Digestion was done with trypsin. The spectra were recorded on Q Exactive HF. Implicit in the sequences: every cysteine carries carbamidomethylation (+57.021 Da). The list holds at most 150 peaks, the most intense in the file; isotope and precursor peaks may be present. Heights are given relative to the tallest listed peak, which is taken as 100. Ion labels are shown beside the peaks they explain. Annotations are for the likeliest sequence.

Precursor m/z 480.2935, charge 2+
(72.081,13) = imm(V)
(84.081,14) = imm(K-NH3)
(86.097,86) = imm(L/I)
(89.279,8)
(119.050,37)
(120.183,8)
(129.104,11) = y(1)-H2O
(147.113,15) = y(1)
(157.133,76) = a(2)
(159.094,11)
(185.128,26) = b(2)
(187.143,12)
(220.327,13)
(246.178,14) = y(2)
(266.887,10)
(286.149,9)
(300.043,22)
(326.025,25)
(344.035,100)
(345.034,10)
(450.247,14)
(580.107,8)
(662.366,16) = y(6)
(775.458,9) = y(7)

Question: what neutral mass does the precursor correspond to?
Subtract 1.00728 from the m/z and multiply the result by 2: 958.572 Da.

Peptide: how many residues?
Length: 9 residues.

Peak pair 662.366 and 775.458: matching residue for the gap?
Taking the difference yields 113.092, in agreement with leucine or isoleucine (L/I), residue mass 113.084.

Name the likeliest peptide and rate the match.
ALLTESVVK
How sure: near certain

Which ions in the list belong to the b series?
b2.